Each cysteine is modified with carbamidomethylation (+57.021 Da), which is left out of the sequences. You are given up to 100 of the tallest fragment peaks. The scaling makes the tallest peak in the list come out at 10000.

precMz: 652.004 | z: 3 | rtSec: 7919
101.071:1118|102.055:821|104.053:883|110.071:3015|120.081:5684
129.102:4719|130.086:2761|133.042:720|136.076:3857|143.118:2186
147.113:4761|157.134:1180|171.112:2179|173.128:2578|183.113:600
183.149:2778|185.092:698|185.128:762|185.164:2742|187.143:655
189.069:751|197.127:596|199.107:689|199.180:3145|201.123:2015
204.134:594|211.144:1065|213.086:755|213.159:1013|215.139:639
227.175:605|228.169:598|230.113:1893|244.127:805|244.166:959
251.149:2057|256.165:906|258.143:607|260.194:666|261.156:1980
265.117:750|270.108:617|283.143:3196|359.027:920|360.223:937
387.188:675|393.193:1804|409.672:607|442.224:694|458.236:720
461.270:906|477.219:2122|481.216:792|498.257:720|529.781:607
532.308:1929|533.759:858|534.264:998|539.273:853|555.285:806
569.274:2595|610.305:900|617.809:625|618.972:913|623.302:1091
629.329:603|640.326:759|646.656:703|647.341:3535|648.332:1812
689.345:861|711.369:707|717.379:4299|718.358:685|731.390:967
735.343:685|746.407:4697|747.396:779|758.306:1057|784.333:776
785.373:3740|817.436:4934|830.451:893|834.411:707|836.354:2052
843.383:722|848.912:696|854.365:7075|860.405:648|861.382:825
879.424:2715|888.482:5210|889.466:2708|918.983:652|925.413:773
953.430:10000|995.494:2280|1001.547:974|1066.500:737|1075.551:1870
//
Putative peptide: LHGEADSSGVLAAVDATVNK
Chance of being right: 0.99
Elemental formula: C82H136N24O31
Calculated monoisotopic mass: 1952.9803 Da
Backbone bonds with an ion: 12 of 19
Neutral mass: 1952.990 Da
Order not fixed by the main ion series: L1-H2, G3-G9
Assignments: 147.11 y1, 261.16 y2, 360.22 y3, 461.27 y4, 532.31 y5, 647.34 y6, 746.41 y7, 817.44 y8, 888.48 y9, 1001.55 y10, 251.15 b2, 854.37 b9, 953.43 b10, 477.22 b10^2, 1066.50 b11, 533.76 b11^2, 569.27 b12^2, 129.10 y1-18, 130.09 y1-17, 244.13 y2-17, 258.14 y5-17^2, 629.33 y6-18, 836.35 b9-18, 256.17 int LAA, 387.19 int VDAT, 102.06 immonium E, 110.07 immonium H, 534.26 b11^2 13C

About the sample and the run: Organism: Homo sapiens. Conditions of this sample: material: colorectal tissue, microdissected cells (FFPE); clinical group: adenoma. Fragmentation | HCD.